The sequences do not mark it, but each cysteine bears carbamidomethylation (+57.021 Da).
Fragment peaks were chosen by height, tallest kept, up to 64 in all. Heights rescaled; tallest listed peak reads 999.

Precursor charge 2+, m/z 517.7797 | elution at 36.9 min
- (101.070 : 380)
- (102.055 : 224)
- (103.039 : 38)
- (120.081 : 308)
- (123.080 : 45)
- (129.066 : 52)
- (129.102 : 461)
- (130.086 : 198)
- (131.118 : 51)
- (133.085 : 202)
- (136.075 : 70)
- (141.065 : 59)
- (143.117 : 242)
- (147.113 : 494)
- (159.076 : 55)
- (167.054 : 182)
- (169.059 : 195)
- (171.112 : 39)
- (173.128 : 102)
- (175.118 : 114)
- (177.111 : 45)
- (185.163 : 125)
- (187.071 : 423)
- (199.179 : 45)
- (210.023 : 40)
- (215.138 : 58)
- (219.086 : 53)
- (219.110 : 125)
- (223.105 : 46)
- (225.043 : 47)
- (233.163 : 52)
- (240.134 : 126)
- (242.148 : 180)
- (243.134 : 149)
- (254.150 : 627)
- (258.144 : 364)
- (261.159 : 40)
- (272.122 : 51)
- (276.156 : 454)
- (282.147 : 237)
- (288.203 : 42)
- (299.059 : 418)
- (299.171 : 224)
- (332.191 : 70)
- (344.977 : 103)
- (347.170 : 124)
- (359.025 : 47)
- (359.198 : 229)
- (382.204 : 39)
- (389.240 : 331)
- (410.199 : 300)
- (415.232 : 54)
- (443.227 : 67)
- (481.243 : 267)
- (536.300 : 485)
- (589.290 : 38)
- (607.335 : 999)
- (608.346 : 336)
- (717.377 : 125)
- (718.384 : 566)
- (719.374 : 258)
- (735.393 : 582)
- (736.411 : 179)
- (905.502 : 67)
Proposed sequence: EGIQAFLEK (confidence 99%)
PTMs: none
Monoisotopic mass: 1033.5444 Da
Precursor mass error: +0.4 ppm
Protein match: Probable enoyl-CoA hydratase (fadB, P94549)
Taxon: Bacillus subtilis
Neutral mass: 1033.545 Da
Order not shown by the fragments: none
Annotation:
m/z 607.335: y5
m/z 735.393: y6
m/z 718.384: y6-NH3
m/z 147.113: y1
m/z 536.300: y4
m/z 129.102: y1-H2O
m/z 276.156: y2
m/z 187.071: b2
m/z 101.070: Q immonium
m/z 258.144: y2-H2O
m/z 389.240: y3
m/z 120.081: F immonium
m/z 410.199: b4-H2O
m/z 481.243: b5-H2O
m/z 143.117: internal GI-CO
m/z 282.147: b3-H2O
m/z 359.198: y6-H2O++
m/z 102.055: a1
m/z 299.171: internal GIQ
m/z 130.086: y1-NH3
m/z 169.059: b2-H2O
m/z 242.148: internal IQ
m/z 243.134: internal LE
m/z 717.377: y6-H2O
m/z 219.110: internal AF
m/z 347.170: internal QAF
m/z 905.502: y8
m/z 215.138: internal LE-CO
m/z 159.076: a2
m/z 233.163: internal FL-CO
m/z 261.159: internal FL
m/z 171.112: internal GI

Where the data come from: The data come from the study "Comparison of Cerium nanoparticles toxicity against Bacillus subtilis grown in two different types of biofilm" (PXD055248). This one is from Bacillus subtilis. Sample details: strain: NCIB3610. Protease used: trypsin. Mass spectrometer used: Q Exactive.